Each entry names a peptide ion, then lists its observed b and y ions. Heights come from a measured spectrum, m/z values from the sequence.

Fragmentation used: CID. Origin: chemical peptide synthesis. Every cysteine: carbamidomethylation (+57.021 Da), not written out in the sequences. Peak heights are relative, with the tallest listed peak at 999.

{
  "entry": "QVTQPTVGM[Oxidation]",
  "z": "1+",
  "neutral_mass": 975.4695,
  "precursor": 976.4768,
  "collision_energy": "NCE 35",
  "peakList": [[322.143,10,"y3"],[457.241,30,"b4"],[520.244,999,"y5"],[648.302,120,"y6"],[655.341,30,"b6"],[749.350,190,"y7"],[754.409,609,"b7"],[811.431,110,"b8"]]
}

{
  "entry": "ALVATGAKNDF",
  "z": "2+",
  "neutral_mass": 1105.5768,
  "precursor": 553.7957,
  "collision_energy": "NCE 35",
  "peakList": [[166.086,90,"y1"],[185.128,200,"b2"],[281.113,80,"y2"],[284.197,330,"b3"],[355.234,220,"b4"],[356.721,50,"b8++"],[376.682,70,"y7++"],[395.156,60,"y3"],[412.201,20,"y8++"],[413.743,10,"b9++"],[456.282,410,"b5"],[461.735,380,"y9++"],[471.256,739,"b10++"],[513.303,120,"b6"],[518.277,40,"y10++"],[523.251,260,"y4"],[584.340,130,"b7"],[594.288,230,"y5"],[651.310,999,"y6"],[712.435,110,"b8"],[752.357,729,"y7"],[823.394,679,"y8"],[826.478,160,"b9"],[922.463,370,"y9"],[941.505,559,"b10"]]
}

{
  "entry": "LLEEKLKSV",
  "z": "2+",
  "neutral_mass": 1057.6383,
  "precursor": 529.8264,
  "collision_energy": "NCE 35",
  "peakList": [[205.118,230,"y2"],[227.175,350,"b2"],[333.213,70,"y3"],[356.218,130,"b3"],[416.742,200,"y7++"],[427.771,160,"b7++"],[446.297,100,"y4"],[471.287,460,"b8++"],[473.284,390,"y8++"],[485.261,90,"b4"],[574.392,170,"y5"],[613.356,90,"b5"],[703.435,300,"y6"],[726.440,230,"b6"],[832.477,999,"y7"],[854.535,400,"b7"],[941.567,30,"b8"],[945.562,60,"y8"]]
}

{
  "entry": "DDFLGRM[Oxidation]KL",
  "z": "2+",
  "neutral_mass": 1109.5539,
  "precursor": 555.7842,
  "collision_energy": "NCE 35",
  "peakList": [[231.061,60,"b2"],[260.197,30,"y2"],[310.681,10,"y5++"],[367.223,80,"y6++"],[378.130,380,"b3"],[407.232,30,"y3"],[426.189,20,"b7++"],[440.757,999,"y7++"],[490.237,250,"b8++"],[491.214,80,"b4"],[498.271,549,"y8++"],[563.333,20,"y4"],[620.355,509,"y5"],[704.336,80,"b6"],[733.439,210,"y6"],[851.372,80,"b7"],[880.507,30,"y7"],[979.467,40,"b8"]]
}

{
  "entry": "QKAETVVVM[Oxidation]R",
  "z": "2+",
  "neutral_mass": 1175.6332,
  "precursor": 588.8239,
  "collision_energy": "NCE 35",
  "peakList": [[421.223,250,"y3"],[520.291,500,"y4"],[619.360,500,"y5"],[720.407,500,"y6"],[849.450,250,"y7"],[920.487,999,"y8"]]
}

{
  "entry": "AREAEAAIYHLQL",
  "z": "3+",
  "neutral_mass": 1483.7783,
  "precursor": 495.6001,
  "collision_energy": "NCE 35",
  "peakList": [[260.160,10,"y2"],[314.656,20,"b6++"],[350.175,140,"b7++"],[373.245,10,"y3"],[393.729,50,"y6++"],[406.717,250,"b8++"],[429.248,50,"y7++"],[464.766,20,"y8++"],[510.303,10,"y4"],[556.778,30,"b10++"],[557.268,40,"b5"],[613.320,60,"b11++"],[628.305,40,"b6"],[629.327,20,"y11++"],[673.367,140,"y5"],[677.349,999,"b12++"],[699.342,100,"b7"],[786.451,50,"y6"]]
}

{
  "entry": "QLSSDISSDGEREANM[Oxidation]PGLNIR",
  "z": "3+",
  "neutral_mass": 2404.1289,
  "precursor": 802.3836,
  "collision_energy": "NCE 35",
  "peakList": [[242.150,15,"b2"],[335.206,15,"y6++"],[402.246,45,"y3"],[408.723,15,"y7++"],[416.214,30,"b4"],[465.745,30,"y8++"],[501.263,30,"y9++"],[515.330,76,"y4"],[531.241,30,"b5"],[572.352,61,"y5"],[638.294,30,"b12++"],[643.835,61,"y11++"],[644.325,91,"b6"],[669.404,333,"y6"],[702.815,61,"b13++"],[708.357,45,"y12++"],[731.357,45,"b7"],[736.867,530,"y13++"],[738.334,242,"b14++"],[794.381,363,"y14++"],[795.356,61,"b15++"],[816.440,61,"y7"],[818.389,30,"b8"],[837.897,151,"y15++"],[868.873,45,"b16++"],[881.413,999,"y16++"],[917.400,45,"b17++"],[930.483,91,"y8"],[933.416,30,"b9"],[937.955,575,"y17++"],[945.910,30,"b18++"],[990.437,15,"b10"],[995.468,182,"y18++"],[1001.520,45,"y9"],[1002.452,45,"b19++"],[1038.984,106,"y19++"],[1059.474,15,"b20++"],[1082.500,939,"y20++"],[1116.016,45,"b21++"],[1130.562,45,"y10"],[1139.042,61,"y21++"]]
}

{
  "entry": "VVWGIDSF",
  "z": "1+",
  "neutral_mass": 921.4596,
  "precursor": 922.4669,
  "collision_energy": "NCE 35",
  "peakList": [[385.223,20,"b3"],[442.245,160,"b4"],[538.251,100,"y5"],[555.329,310,"b5"],[670.356,320,"b6"],[724.330,999,"y6"],[757.388,470,"b7"],[823.398,100,"y7"]]
}